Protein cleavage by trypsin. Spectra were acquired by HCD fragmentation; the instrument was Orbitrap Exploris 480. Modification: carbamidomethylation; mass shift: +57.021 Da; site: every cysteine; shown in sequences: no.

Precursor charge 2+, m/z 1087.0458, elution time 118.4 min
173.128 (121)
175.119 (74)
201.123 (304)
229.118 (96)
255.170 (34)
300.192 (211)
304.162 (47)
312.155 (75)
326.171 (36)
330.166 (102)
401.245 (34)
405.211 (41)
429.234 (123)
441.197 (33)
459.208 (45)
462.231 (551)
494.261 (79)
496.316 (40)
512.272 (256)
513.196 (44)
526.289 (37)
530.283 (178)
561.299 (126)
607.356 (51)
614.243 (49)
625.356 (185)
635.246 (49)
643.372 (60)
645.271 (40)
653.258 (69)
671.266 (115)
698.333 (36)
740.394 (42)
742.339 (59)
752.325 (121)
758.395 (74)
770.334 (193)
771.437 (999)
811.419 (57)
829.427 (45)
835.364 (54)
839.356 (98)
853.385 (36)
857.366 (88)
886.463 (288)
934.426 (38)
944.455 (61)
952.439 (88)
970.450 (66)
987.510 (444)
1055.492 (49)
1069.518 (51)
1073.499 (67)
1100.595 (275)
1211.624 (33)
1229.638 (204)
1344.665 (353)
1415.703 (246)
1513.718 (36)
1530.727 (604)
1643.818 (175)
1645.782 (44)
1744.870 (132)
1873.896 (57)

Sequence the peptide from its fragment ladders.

A neutral mass of 2172.077 Da follows from the precursor at m/z 1087.0458 with charge 2+.

Reading from the C-terminal end, the y series starts at water plus a proton (19.018):
y1 175.119: +156.101 = R
y2 304.162: +129.043 = E
y3 405.211: +101.049 = T
y4 462.231: +57.020 = G
y5 561.299: +99.068 = V
y7 771.437: +210.138 = a gap that may be L/I + P (this step gives no order)
y8 886.463: +115.026 = D
y9 987.510: +101.047 = T
y10 1100.595: +113.085 = L/I
y11 1229.638: +129.043 = E
y12 1344.665: +115.027 = D
y13 1415.703: +71.038 = A
y14 1530.727: +115.024 = D
y15 1643.818: +113.091 = L/I
y16 1744.870: +101.052 = T
y17 1873.896: +129.026 = E
Last y ion to MH+: 299.19 = an unread stretch

Reading the b ions from the N-terminus, with a proton (1.007) as the start:
b2 201.123: +200.116 = a gap that may be L/I + S, or T + V (this step gives no order)
b3 300.192: +99.069 = V
b4 429.234: +129.042 = E
b5 530.283: +101.049 = T
b6 643.372: +113.089 = L/I
b7 758.395: +115.023 = D
b8 829.427: +71.032 = A
b9 944.455: +115.028 = D
b10 1073.499: +129.044 = E

Together the steps give <200.116>VETLDADELTD<210.138>VGTER, with each open stretch written as its mass. Any L could be I.

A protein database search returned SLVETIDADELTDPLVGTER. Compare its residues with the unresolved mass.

200.116: SL, 200.116 by calculation
210.138: PL, 210.137 by calculation
Its calculated mass is 2172.080 Da, and the precursor gives 2172.077.

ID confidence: 0.99
Fragment matches: 173.128 a2 | 175.119 y1 | 201.123 b2 | 229.118 internal-VE | 300.192 b3 | 304.162 y2 | 312.155 internal-VET-H2O | 326.171 internal-DPL | 330.166 internal-VET | 405.211 y3 | 429.234 b4 | 459.208 internal-ETID | 462.231 y4 | 512.272 b5-H2O | 530.283 b5 | 561.299 y5 | 625.356 b6-H2O | 643.372 b6 | 758.395 b7 | 771.437 y7 | 811.419 b8-H2O | 829.427 b8 | 886.463 y8 | 944.455 b9 | 987.510 y9 | 1055.492 b10-H2O | 1073.499 b10 | 1100.595 y10 | 1211.624 y11-H2O | 1229.638 y11 | 1344.665 y12 | 1415.703 y13 | 1530.727 y14 | 1643.818 y15 | 1744.870 y16 | 1873.896 y17